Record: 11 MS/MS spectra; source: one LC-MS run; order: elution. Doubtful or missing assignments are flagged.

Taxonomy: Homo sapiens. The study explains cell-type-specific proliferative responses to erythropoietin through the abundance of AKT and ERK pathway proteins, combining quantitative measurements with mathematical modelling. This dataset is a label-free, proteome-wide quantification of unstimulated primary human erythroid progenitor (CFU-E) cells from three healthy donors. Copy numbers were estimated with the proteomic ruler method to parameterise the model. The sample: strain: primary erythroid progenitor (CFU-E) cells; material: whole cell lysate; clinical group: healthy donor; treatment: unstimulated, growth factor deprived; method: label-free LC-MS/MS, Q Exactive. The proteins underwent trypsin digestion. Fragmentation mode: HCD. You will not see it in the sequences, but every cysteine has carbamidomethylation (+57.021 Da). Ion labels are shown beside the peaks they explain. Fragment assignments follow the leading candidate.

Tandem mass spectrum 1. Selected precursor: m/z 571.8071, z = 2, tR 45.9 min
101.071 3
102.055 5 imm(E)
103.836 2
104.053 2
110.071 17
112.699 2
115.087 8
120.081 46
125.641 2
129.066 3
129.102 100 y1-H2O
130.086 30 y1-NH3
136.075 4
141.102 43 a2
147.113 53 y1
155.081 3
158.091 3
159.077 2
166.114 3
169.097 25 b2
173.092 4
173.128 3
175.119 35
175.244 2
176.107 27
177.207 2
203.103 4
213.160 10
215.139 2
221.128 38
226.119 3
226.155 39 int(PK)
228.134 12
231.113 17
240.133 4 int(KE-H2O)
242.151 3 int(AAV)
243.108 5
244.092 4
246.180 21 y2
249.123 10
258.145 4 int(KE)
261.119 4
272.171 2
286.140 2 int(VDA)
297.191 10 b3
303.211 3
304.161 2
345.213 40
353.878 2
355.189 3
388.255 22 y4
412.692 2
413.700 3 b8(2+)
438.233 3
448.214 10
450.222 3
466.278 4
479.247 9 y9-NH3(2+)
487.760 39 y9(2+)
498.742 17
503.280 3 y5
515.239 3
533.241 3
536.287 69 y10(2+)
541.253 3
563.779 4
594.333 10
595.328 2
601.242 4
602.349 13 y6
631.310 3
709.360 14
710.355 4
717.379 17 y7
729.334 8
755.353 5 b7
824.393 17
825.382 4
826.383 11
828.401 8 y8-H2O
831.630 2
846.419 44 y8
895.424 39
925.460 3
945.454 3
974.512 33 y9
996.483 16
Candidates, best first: {"APKEDVDAAVK": "very high, 99%"}
Calculated monoisotopic mass: 1141.5979 Da
Intensity explained: 53%
Taxon: Homo sapiens
Probably co-isolated: FTADDQYKR, charge 2, m/z 572.28; its peaks: y1 175.119, b2 249.123, y2 303.211, y3 466.278, y4 594.333, y5 709.360, y6 824.393, y7 895.424

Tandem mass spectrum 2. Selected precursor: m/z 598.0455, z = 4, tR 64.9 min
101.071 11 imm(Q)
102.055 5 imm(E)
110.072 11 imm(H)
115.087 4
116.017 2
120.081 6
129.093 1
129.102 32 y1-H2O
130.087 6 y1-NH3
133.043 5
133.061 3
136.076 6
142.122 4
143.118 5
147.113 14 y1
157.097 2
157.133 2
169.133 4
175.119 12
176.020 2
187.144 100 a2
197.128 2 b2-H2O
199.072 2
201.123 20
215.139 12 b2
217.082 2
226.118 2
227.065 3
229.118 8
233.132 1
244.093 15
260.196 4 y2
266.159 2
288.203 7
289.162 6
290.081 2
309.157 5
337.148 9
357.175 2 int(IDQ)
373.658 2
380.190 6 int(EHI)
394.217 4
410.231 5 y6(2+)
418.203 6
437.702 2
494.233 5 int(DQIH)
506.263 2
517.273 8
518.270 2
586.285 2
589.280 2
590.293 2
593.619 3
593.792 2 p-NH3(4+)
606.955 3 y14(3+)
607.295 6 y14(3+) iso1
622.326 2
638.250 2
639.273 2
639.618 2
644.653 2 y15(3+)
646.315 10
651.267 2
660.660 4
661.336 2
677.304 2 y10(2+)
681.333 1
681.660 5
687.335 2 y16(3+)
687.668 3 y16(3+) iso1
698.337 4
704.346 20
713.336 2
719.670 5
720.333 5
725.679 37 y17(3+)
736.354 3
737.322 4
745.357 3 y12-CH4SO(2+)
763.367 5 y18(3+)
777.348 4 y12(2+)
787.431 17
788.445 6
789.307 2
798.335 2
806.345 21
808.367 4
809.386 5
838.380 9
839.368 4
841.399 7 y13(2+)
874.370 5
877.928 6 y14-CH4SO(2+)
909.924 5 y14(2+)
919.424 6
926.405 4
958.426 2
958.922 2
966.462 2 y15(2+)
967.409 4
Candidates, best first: {"TIDQIHKEAEM(+15.99)EEHREHIK": "very high, 99%"}
Calculated monoisotopic mass: 2388.1492 Da
Intensity explained: 47%
Taxon: Homo sapiens

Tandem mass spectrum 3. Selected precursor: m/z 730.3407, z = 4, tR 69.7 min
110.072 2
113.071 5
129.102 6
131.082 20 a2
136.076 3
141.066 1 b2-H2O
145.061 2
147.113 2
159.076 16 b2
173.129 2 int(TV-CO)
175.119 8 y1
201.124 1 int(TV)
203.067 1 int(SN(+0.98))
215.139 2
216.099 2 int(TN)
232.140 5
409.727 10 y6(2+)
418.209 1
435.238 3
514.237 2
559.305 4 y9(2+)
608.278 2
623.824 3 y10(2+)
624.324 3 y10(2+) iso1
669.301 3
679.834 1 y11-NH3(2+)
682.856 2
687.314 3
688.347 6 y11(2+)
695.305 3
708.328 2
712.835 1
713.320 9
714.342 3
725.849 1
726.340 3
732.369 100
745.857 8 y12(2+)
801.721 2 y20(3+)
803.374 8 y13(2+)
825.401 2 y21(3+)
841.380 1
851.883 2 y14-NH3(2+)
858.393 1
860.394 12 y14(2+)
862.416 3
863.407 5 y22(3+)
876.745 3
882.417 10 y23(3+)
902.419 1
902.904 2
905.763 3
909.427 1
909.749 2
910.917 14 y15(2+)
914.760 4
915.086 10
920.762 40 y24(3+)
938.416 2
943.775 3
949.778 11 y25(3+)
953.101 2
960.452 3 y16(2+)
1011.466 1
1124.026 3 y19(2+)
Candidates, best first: {"ASN(+0.98)GNARPETVTNDDEEALDEETKRR": "high, 85%", "ASNGN(+0.98)ARPETVTNDDEEALDEETKRR": "very low, 15%"}
Same sequence; the site is what is uncertain.
Calculated monoisotopic mass: 2917.3286 Da
Intensity explained: 49%
Taxon: Homo sapiens

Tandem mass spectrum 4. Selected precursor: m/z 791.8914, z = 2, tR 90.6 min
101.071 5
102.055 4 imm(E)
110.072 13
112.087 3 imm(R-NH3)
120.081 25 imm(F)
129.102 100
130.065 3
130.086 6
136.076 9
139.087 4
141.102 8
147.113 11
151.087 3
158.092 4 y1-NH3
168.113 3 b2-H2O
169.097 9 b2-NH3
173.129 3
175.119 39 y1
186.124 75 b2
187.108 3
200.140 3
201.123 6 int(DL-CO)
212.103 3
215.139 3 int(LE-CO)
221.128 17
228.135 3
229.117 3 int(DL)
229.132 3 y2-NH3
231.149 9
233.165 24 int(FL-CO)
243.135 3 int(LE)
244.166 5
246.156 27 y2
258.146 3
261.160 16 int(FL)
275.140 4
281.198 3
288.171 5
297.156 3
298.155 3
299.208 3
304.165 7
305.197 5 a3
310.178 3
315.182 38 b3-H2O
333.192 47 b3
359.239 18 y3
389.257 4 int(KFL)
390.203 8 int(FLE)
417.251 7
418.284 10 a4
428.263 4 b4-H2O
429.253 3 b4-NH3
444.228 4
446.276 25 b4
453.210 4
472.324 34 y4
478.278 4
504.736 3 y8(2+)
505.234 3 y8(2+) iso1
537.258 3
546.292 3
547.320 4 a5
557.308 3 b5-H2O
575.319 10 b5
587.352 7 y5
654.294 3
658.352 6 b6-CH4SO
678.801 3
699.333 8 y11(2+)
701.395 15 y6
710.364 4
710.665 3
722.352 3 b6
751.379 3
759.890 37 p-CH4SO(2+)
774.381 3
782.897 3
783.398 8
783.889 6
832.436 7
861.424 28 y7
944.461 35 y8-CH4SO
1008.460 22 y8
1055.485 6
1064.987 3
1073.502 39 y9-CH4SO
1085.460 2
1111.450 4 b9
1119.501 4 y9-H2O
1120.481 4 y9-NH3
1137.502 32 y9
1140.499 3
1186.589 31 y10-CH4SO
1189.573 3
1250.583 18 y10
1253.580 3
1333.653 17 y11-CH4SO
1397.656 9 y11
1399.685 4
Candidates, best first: {"GKFLEM(+15.99)CNDLLAR": "very high, 99%"}
Calculated monoisotopic mass: 1581.7643 Da
Intensity explained: 70%
Taxon: Homo sapiens

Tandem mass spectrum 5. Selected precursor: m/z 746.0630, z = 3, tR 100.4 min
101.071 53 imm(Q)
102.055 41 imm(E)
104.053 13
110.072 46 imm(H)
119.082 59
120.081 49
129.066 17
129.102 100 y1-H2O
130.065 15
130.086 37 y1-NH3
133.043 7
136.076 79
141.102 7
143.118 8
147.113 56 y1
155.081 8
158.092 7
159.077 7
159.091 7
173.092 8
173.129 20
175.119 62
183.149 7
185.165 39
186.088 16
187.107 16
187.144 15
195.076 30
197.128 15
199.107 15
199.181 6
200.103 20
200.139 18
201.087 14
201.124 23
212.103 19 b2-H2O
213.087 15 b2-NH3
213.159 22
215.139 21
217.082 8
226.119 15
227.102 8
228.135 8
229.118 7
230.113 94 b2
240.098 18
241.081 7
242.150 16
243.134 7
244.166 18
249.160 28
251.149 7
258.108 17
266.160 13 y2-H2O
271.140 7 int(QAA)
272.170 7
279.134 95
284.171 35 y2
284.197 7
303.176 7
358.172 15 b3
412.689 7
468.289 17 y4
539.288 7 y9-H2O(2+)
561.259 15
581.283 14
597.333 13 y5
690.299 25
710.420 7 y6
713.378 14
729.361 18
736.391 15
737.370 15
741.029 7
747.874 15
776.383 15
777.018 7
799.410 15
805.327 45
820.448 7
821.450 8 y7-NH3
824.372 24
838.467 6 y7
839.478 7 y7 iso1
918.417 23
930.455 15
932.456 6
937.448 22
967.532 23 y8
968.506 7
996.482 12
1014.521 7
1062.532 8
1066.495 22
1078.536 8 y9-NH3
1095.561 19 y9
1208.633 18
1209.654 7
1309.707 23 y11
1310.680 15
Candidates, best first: {"TQQAAQANITLQEQIEAIHK via the M+1 peak": "high, 85%", "anything else": "very low, 15%"}
Calculated monoisotopic mass: 2234.1655 Da
Intensity explained: 33%
Taxon: Homo sapiens

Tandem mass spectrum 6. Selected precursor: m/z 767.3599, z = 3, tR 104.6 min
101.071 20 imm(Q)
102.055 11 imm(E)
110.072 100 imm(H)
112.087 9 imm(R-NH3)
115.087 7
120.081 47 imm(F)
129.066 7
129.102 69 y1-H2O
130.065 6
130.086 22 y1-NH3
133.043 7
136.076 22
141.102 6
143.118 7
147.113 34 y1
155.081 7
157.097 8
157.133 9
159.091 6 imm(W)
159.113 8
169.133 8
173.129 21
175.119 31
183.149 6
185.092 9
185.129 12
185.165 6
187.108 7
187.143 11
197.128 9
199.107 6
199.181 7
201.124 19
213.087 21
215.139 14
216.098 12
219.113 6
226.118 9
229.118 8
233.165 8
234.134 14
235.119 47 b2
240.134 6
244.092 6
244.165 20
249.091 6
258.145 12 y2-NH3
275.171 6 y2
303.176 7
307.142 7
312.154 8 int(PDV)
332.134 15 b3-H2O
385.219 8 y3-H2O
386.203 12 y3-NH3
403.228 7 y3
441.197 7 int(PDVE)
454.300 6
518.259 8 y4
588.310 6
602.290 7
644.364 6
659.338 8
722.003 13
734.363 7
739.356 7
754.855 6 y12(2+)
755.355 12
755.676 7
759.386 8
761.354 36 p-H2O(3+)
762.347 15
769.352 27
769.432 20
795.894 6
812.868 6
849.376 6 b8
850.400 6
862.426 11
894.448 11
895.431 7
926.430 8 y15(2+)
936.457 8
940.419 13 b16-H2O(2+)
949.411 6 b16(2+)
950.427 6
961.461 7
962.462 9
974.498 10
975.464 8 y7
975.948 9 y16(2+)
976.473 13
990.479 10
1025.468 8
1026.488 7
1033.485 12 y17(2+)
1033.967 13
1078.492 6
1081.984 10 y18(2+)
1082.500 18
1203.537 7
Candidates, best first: {"HPDVEVDGFSELRWDDQQK": "very high, 99%"}
Calculated monoisotopic mass: 2299.0505 Da
Intensity explained: 44%
Taxon: Homo sapiens

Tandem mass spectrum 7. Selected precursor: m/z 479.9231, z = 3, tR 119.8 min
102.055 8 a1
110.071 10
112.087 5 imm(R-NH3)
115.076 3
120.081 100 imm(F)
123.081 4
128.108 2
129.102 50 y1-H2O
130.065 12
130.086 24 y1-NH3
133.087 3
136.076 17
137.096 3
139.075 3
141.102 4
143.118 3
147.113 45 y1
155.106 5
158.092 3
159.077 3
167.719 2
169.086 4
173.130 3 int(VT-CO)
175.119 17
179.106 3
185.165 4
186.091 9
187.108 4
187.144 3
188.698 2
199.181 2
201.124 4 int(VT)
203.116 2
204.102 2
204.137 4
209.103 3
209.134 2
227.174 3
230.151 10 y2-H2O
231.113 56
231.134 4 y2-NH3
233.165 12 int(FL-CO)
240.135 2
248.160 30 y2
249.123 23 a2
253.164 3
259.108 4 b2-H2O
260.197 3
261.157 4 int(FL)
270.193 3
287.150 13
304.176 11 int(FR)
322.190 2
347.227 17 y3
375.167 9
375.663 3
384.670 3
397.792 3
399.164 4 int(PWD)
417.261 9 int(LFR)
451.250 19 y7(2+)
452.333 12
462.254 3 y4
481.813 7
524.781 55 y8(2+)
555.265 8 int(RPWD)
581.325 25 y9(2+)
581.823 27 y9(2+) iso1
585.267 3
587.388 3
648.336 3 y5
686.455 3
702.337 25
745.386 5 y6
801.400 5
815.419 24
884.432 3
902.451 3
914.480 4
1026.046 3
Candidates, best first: {"Q(+0.98)FLFRPWDVTK": "very high, 99%"}
Calculated monoisotopic mass: 1436.7452 Da
Intensity explained: 60%
Taxon: Homo sapiens

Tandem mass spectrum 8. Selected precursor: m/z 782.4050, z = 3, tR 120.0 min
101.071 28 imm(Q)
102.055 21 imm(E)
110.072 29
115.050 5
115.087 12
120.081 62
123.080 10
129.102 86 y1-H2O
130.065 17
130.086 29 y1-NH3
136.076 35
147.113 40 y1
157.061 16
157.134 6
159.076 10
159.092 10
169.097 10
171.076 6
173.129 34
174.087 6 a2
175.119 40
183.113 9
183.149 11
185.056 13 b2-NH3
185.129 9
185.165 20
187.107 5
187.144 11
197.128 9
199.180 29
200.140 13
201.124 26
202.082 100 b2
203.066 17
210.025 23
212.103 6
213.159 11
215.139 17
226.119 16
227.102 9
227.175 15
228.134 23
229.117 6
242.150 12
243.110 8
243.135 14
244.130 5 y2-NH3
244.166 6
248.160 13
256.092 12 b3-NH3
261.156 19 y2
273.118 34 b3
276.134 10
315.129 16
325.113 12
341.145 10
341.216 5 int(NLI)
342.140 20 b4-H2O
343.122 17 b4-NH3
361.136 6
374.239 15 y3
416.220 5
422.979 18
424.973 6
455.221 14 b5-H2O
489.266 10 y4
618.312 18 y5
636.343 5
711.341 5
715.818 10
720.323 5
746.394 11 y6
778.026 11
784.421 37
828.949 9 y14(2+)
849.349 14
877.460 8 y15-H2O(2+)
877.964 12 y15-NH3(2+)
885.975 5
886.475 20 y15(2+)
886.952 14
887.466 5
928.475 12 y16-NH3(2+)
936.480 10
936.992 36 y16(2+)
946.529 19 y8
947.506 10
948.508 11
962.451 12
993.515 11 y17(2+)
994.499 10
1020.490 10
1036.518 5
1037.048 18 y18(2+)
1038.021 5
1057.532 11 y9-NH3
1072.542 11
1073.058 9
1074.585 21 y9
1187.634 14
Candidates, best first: {"SNASLTN(+0.98)NQNLIQSLKEDLNK": "moderate, 75%", "SNASLTNNQN(+0.98)LIQSLKEDLNK": "very low, 10%", "SNASLTNN(+0.98)QNLIQSLKEDLNK": "very low, 10%", "SNASLTNNQ(+0.98)NLIQSLKEDLNK": "very low, 5%"}
Same sequence; the site is what is uncertain.
Taxon: Homo sapiens

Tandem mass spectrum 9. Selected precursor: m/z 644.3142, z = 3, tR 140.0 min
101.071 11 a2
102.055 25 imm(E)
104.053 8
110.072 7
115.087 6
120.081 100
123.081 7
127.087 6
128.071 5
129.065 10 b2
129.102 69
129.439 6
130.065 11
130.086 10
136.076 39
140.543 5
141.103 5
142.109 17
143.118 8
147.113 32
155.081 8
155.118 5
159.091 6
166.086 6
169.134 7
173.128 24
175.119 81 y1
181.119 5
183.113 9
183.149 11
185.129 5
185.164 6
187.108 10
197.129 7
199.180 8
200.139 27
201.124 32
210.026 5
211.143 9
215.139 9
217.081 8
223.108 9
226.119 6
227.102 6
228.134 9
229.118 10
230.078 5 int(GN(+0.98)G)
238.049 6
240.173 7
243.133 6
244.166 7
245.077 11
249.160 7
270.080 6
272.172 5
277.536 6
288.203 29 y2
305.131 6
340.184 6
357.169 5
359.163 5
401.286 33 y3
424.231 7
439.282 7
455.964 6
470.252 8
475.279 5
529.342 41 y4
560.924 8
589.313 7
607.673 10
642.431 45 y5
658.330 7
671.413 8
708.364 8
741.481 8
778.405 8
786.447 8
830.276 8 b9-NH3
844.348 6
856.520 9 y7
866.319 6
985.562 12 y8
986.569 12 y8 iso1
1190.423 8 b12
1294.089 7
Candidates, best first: {"AGN(+0.98)GQNSCGVEDVLQLLR": "moderate, 75%", "AGNGQN(+0.98)SCGVEDVLQLLR": "very low, 15%", "AGNGQ(+0.98)NSCGVEDVLQLLR": "very low, 5%"}
Same sequence; the site is what is uncertain.
Taxon: Homo sapiens

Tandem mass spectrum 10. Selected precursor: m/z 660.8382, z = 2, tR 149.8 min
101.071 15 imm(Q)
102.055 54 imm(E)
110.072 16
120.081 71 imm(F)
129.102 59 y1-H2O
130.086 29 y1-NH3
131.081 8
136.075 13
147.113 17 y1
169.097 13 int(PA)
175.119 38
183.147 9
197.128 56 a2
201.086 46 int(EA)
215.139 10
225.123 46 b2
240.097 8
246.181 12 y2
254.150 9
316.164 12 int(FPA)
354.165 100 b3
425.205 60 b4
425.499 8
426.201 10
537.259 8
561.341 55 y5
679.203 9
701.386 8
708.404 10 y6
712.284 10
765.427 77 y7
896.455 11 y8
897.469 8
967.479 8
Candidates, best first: {"(-17.03)-QIEAMGFPAFVK": "very high, 99%"}
Calculated monoisotopic mass: 1319.6584 Da
Intensity explained: 81%
Taxon: Homo sapiens

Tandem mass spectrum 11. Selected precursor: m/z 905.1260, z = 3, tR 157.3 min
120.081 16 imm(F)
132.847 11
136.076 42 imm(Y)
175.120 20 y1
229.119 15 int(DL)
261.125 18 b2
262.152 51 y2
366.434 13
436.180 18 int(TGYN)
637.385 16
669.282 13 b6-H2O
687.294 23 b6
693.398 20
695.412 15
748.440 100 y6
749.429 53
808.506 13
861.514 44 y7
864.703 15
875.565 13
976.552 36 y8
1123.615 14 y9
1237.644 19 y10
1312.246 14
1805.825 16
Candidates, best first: {"IM(+15.99)DPDVITGYNIQNFDLPYLISR": "high, 90%"}
Calculated monoisotopic mass: 2712.3469 Da
Intensity explained: 68%
Taxon: Homo sapiens